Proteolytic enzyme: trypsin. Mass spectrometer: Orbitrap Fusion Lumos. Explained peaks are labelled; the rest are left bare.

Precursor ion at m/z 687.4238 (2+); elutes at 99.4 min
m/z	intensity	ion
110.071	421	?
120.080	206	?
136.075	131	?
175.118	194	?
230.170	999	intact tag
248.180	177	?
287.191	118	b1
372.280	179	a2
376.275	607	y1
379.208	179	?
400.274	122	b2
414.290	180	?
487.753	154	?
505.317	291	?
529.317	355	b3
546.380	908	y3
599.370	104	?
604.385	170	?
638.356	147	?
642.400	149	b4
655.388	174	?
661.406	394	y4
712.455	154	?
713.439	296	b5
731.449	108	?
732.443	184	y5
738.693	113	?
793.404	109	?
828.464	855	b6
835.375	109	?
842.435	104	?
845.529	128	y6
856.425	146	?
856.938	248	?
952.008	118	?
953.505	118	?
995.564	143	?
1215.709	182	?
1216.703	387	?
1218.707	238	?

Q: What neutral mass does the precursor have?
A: Computed: 1372.833 Da. Method: (m/z − 1.00728) × 2.

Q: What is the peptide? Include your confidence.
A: [+229.1629]-GLELAN[+0.9840]GIK[+229.1629]
Confidence: 99%

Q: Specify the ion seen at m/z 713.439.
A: The peak at m/z 713.439 belongs to b5, i.e. the first 5 residues (GLELA), charge 1+.

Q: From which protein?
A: Insulin degrading enzyme (IDE, A0ABI7XGX2), residues 266 to 274.

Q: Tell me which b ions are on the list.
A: b1, b2, b3, b4, b5 and b6.

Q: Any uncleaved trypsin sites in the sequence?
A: No, none.